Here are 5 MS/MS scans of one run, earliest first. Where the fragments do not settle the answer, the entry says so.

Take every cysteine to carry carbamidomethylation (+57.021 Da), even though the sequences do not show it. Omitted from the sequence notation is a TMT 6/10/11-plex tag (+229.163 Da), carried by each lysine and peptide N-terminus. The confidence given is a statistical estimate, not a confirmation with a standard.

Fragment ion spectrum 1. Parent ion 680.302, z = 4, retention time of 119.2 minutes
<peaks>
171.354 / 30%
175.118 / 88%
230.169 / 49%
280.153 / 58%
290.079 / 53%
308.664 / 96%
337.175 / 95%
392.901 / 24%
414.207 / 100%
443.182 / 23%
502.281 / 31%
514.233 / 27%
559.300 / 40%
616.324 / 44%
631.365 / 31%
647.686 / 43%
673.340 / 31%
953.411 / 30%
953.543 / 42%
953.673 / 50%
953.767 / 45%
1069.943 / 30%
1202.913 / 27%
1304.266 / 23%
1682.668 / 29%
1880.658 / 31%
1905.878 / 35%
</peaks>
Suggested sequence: HVERS(ph)AS(ph)FAAGAAN(deam)GGGGGGGGGAAQR isolated at M+1
Est. probability: 0.45
Close rivals: none
Explained peaks:
<peaks>
171.354 / 30% none
175.118 / 88% y1
230.169 / 49% none
280.153 / 58% y6(2+)
290.079 / 53% none
308.664 / 96% y7(2+)
337.175 / 95% y8(2+)
392.901 / 24% none
414.207 / 100% none
443.182 / 23% none
502.281 / 31% y5
514.233 / 27% none
559.300 / 40% y6
616.324 / 44% y7
631.365 / 31% none
647.686 / 43% none
673.340 / 31% y8
953.411 / 30% none
953.543 / 42% none
953.673 / 50% none
953.767 / 45% none
1069.943 / 30% none
1202.913 / 27% none
1304.266 / 23% none
1682.668 / 29% none
1880.658 / 31% none
1905.878 / 35% none
</peaks>

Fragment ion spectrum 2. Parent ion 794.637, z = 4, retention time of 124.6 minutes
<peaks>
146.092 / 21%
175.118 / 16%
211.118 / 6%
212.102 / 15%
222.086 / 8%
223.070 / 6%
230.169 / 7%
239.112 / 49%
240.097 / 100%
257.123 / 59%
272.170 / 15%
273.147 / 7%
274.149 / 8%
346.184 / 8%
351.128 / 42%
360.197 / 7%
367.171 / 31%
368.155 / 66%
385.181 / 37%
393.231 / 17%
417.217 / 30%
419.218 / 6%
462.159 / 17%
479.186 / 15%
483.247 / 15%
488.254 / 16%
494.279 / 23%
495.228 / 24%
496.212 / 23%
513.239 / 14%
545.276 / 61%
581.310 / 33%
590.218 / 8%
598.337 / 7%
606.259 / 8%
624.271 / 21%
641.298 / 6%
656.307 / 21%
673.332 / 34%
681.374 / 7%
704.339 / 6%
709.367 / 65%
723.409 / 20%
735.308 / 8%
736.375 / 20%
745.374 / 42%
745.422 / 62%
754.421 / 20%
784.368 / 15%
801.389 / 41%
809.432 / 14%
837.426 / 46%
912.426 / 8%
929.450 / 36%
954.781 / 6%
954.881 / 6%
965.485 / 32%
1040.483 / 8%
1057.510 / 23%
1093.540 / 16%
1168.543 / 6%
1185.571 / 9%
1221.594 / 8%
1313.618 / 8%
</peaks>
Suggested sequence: YTSQQQQQQQQQQQQQQQQGAGGQR isolated at M+1
Est. probability: 0.95
Close rivals: none
Explained peaks:
<peaks>
146.092 / 21% none
175.118 / 16% y1
211.118 / 6% none
212.102 / 15% none
222.086 / 8% none
223.070 / 6% none
230.169 / 7% intact tag
239.112 / 49% none
240.097 / 100% none
257.123 / 59% internal QQ
272.170 / 15% none
273.147 / 7% none
274.149 / 8% none
346.184 / 8% none
351.128 / 42% none
360.197 / 7% y3
367.171 / 31% none
368.155 / 66% none
385.181 / 37% internal QQQ
393.231 / 17% b1
417.217 / 30% y4
419.218 / 6% none
462.159 / 17% none
479.186 / 15% none
483.247 / 15% none
488.254 / 16% y5
494.279 / 23% b2
495.228 / 24% none
496.212 / 23% none
513.239 / 14% internal QQQQ
545.276 / 61% y6
581.310 / 33% b3
590.218 / 8% none
598.337 / 7% none
606.259 / 8% none
624.271 / 21% none
641.298 / 6% none
656.307 / 21% y7-17
673.332 / 34% y7
681.374 / 7% a4
704.339 / 6% none
709.367 / 65% b4
723.409 / 20% none
735.308 / 8% none
736.375 / 20% none
745.374 / 42% none
745.422 / 62% none
754.421 / 20% none
784.368 / 15% y8-17
801.389 / 41% y8
809.432 / 14% a5
837.426 / 46% b5
912.426 / 8% y9-17
929.450 / 36% y9
954.781 / 6% none
954.881 / 6% none
965.485 / 32% b6
1040.483 / 8% y10-17
1057.510 / 23% y10
1093.540 / 16% b7
1168.543 / 6% y11-17
1185.571 / 9% y11
1221.594 / 8% b8
1313.618 / 8% y12
</peaks>

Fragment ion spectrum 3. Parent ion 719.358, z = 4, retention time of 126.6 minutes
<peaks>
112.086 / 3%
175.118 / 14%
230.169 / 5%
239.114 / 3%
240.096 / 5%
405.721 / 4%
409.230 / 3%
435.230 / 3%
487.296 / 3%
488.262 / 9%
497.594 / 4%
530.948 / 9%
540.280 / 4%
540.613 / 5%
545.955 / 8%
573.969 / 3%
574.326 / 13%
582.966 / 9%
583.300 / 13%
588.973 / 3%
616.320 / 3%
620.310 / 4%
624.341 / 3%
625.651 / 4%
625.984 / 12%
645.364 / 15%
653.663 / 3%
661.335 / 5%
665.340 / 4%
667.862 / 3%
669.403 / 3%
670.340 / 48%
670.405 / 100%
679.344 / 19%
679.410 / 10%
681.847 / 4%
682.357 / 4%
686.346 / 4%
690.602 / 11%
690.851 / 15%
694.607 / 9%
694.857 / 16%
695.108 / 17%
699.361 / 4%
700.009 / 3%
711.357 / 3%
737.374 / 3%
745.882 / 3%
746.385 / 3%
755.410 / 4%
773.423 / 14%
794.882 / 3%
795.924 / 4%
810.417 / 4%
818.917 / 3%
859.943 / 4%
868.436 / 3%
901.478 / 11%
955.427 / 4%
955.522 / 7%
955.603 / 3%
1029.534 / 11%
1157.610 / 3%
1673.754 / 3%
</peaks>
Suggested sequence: S(ph)NRPGSGRPGGQQQQQQQASALQR isolated at M+1
Est. probability: 0.45
Close rivals: SNRPGS(ph)GRPGGQQQQQQQASALQR isolated at M+1, probability 0.40
Explained peaks (best match):
<peaks>
112.086 / 3% immonium R-17
175.118 / 14% y1
230.169 / 5% intact tag
239.114 / 3% none
240.096 / 5% none
405.721 / 4% b6-98(2+)
409.230 / 3% none
435.230 / 3% none
487.296 / 3% y4
488.262 / 9% none
497.594 / 4% none
530.948 / 9% none
540.280 / 4% none
540.613 / 5% none
545.955 / 8% none
573.969 / 3% none
574.326 / 13% y5
582.966 / 9% none
583.300 / 13% none
588.973 / 3% none
616.320 / 3% none
620.310 / 4% none
624.341 / 3% none
625.651 / 4% none
625.984 / 12% none
645.364 / 15% y6
653.663 / 3% none
661.335 / 5% none
665.340 / 4% none
667.862 / 3% none
669.403 / 3% none
670.340 / 48% none
670.405 / 100% none
679.344 / 19% none
679.410 / 10% none
681.847 / 4% none
682.357 / 4% none
686.346 / 4% none
690.602 / 11% none
690.851 / 15% none
694.607 / 9% p-98(4+)
694.857 / 16% p-98(4+) 13C
695.108 / 17% p-98(4+) 13C2
699.361 / 4% none
700.009 / 3% none
711.357 / 3% none
737.374 / 3% none
745.882 / 3% b13-98(2+)
746.385 / 3% b13-98(2+) 13C
755.410 / 4% y7-18
773.423 / 14% y7
794.882 / 3% b13(2+)
795.924 / 4% none
810.417 / 4% none
818.917 / 3% none
859.943 / 4% none
868.436 / 3% none
901.478 / 11% y8
955.427 / 4% none
955.522 / 7% none
955.603 / 3% none
1029.534 / 11% y9
1157.610 / 3% none
1673.754 / 3% none
</peaks>

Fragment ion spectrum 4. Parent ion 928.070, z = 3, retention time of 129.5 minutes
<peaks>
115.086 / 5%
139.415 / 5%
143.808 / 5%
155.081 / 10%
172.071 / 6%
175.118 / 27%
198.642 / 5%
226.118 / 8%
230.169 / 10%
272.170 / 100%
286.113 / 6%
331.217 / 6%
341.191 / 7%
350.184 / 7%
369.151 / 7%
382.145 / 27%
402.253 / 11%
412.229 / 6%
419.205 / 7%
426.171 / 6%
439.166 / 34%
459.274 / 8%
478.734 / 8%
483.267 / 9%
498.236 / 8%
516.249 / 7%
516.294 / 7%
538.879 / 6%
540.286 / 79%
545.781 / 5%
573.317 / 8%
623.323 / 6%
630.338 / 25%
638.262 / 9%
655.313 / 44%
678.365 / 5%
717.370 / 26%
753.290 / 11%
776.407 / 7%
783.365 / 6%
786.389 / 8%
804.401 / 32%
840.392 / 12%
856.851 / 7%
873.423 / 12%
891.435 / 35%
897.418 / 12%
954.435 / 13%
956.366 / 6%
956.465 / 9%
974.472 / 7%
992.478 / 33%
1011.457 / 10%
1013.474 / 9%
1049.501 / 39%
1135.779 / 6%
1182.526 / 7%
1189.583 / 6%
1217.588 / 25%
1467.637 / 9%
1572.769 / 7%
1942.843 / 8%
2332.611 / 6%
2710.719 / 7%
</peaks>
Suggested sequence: TAGGGGSSSTGPAGGGGGGGGGGGGGAN(deam)GAAS(ph)PR
Est. probability: 0.90
Close rivals: none
Explained peaks:
<peaks>
115.086 / 5% none
139.415 / 5% none
143.808 / 5% none
155.081 / 10% internal GP
172.071 / 6% internal GGG
175.118 / 27% y1
198.642 / 5% none
226.118 / 8% internal GPA
230.169 / 10% intact tag
272.170 / 100% y2
286.113 / 6% none
331.217 / 6% b1
341.191 / 7% y3-98
350.184 / 7% none
369.151 / 7% none
382.145 / 27% none
402.253 / 11% b2
412.229 / 6% y4-98
419.205 / 7% none
426.171 / 6% none
439.166 / 34% y3
459.274 / 8% b3
478.734 / 8% none
483.267 / 9% y5-98
498.236 / 8% none
516.249 / 7% none
516.294 / 7% b4
538.879 / 6% none
540.286 / 79% y6-98
545.781 / 5% none
573.317 / 8% b5
623.323 / 6% none
630.338 / 25% b6
638.262 / 9% y6
655.313 / 44% y7-98
678.365 / 5% none
717.370 / 26% b7
753.290 / 11% y7
776.407 / 7% a8
783.365 / 6% y9-98
786.389 / 8% b8-18
804.401 / 32% b8
840.392 / 12% y10-98
856.851 / 7% none
873.423 / 12% b9-18
891.435 / 35% b9
897.418 / 12% y11-98
954.435 / 13% y12-98
956.366 / 6% none
956.465 / 9% none
974.472 / 7% b10-18
992.478 / 33% b10
1011.457 / 10% y13-98
1013.474 / 9% none
1049.501 / 39% b11
1135.779 / 6% none
1182.526 / 7% y16-98
1189.583 / 6% none
1217.588 / 25% b13
1467.637 / 9% y21-98
1572.769 / 7% none
1942.843 / 8% none
2332.611 / 6% none
2710.719 / 7% none
</peaks>

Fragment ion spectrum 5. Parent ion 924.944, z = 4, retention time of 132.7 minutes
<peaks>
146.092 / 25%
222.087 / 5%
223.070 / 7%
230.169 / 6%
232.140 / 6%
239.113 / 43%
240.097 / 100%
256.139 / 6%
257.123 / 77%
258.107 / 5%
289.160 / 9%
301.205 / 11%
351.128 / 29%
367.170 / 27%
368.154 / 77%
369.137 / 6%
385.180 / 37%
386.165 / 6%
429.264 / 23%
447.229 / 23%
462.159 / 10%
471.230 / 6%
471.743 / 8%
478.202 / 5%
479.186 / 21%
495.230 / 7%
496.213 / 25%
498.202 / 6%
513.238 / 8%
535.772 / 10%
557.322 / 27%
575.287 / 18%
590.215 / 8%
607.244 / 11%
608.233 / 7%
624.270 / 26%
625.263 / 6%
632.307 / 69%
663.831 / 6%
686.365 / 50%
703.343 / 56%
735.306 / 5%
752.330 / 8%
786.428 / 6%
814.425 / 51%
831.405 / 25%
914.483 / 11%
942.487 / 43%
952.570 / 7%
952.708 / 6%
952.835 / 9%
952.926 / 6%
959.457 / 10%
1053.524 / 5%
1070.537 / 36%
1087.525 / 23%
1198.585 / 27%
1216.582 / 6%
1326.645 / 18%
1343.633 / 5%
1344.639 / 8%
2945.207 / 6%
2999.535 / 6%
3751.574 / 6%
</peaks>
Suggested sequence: AQQEQQQQQQQEQQQQQQQQQQAGGAGTGGR isolated at M+2
Est. probability: 0.90
Close rivals: none
Explained peaks:
<peaks>
146.092 / 25% none
222.087 / 5% none
223.070 / 7% none
230.169 / 6% intact tag
232.140 / 6% y2
239.113 / 43% none
240.097 / 100% internal QE-18
256.139 / 6% none
257.123 / 77% internal QQ
258.107 / 5% internal QE
289.160 / 9% y3
301.205 / 11% b1
351.128 / 29% none
367.170 / 27% none
368.154 / 77% internal QQE-18
369.137 / 6% none
385.180 / 37% internal QQQ
386.165 / 6% internal QQE
429.264 / 23% b2
447.229 / 23% y5
462.159 / 10% none
471.230 / 6% y11-18(2+)
471.743 / 8% none
478.202 / 5% none
479.186 / 21% none
495.230 / 7% none
496.213 / 25% none
498.202 / 6% none
513.238 / 8% internal QQQQ
535.772 / 10% none
557.322 / 27% b3
575.287 / 18% y7
590.215 / 8% none
607.244 / 11% none
608.233 / 7% none
624.270 / 26% none
625.263 / 6% none
632.307 / 69% y8
663.831 / 6% none
686.365 / 50% b4
703.343 / 56% y9
735.306 / 5% none
752.330 / 8% none
786.428 / 6% a5
814.425 / 51% b5
831.405 / 25% y10
914.483 / 11% a6
942.487 / 43% b6
952.570 / 7% none
952.708 / 6% none
952.835 / 9% none
952.926 / 6% none
959.457 / 10% y11
1053.524 / 5% none
1070.537 / 36% b7
1087.525 / 23% y12
1198.585 / 27% b8
1216.582 / 6% none
1326.645 / 18% b9
1343.633 / 5% y14
1344.639 / 8% y14 13C
2945.207 / 6% none
2999.535 / 6% none
3751.574 / 6% none
</peaks>

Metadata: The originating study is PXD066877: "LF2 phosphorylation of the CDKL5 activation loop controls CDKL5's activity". The material is from Chlamydomonas reinhardtii. The sample: method: TMT 6-plex, Q Exactive Plus. Proteins were cut into peptides with trypsin. Note that fragmentation was by HCD.